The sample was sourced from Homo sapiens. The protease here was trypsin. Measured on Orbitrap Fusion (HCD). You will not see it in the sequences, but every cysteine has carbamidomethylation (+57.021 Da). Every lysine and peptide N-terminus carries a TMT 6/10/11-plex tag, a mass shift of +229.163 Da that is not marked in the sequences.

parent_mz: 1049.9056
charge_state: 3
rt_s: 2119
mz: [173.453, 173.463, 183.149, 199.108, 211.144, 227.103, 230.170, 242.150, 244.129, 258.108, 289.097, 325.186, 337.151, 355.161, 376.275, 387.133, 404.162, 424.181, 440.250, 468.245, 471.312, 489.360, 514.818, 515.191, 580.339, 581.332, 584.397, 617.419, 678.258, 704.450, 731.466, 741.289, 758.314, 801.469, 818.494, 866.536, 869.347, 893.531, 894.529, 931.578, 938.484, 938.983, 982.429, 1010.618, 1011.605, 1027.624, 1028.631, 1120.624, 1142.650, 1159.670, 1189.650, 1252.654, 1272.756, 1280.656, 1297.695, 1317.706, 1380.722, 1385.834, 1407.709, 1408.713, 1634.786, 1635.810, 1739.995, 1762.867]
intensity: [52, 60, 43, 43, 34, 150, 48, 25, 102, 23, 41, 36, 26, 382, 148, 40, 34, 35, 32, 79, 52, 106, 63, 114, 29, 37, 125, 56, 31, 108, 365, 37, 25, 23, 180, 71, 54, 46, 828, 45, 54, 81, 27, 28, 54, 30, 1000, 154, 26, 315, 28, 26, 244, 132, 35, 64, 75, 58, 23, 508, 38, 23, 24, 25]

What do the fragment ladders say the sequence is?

Charge 3+ and m/z 1049.9056 put the neutral mass of the precursor at 3146.695 Da.

y ladder from the C-terminus, baseline water + proton = 19.018:
y1 376.275: +357.257 = K(+229.16)
y2 489.360: +113.085 = L/I
y3 617.419: +128.059 = Q
y4 704.450: +87.031 = S
y5 818.494: +114.044 = N
y6 931.578: +113.084 = L/I
y7 1028.631: +97.053 = P
y8 1159.670: +131.039 = M
y9 1272.756: +113.086 = L/I
y10 1385.834: +113.078 = L/I
y 1739.995: +354.161 = a stretch of undetermined residues
Taking the last y ion from MH+ leaves 1407.71 = a stretch of undetermined residues

b ladder, read from the N-terminal end, beginning with a proton (1.007):
b2 471.312: +470.305 = a gap consistent with L/I + Q, after taking off the terminal +229.16
b3 584.397: +113.085 = L/I
b4 731.466: +147.069 = F
b5 894.529: +163.063 = Y
b7 1120.624: +226.095 = a gap consistent with E + P
b8 1280.656: +160.032 = C(+57.02)
b9 1408.713: +128.057 = Q
b 1762.867: +354.154 = a stretch of undetermined residues

These singly charged ions give only part of the sequence: <gap 470.305>LFY<gap 226.095>CQ<gap 354.154>LLMPLNSQLK. Leu and Ile weigh the same, so both are written L.

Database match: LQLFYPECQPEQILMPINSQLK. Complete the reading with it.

The gap of 470.305 is [+229.1629]-LQ, calculated 470.306.
The gap of 226.095 is PE, calculated 226.095.
The gap of 354.154 is PEQ, calculated 354.154.
Whole peptide: calculated 3146.691 Da, measured 3146.695.

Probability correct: 0.99
Fragment matches: {"internal-PI-CO": 183.149, "internal-PE-CO": 199.108, "internal-PI": 211.144, "internal-PE": 227.103, "intact tag": 230.170, "internal-QL": 242.150, "internal-EQ": 258.108, "internal-CQ": 289.097, "internal-PIN": 325.186, "internal-QPE-H2O": 337.151, "internal-QPE": 355.161, "y1": 376.275, "internal-PEC": 387.133, "internal-PEQI": 468.245, "b2": 471.312, "y2": 489.360, "y7++": 514.818, "internal-PECQ": 515.191, "y8++": 580.339, "internal-PEQIL": 581.332, "b3": 584.397, "y3": 617.419, "y4": 704.450, "b4": 731.466, "internal-PECQPE": 741.289, "y5-NH3": 801.469, "y5": 818.494, "a5": 866.536, "b5": 894.529, "y6": 931.578, "y7-H2O": 1010.618, "y7-NH3": 1011.605, "y7": 1028.631, "b7": 1120.624, "y8-NH3": 1142.650, "y8": 1159.670, "a8": 1252.654, "y9": 1272.756, "b8": 1280.656, "a9": 1380.722, "y10": 1385.834, "b9": 1408.713, "y13": 1739.995, "b12": 1762.867}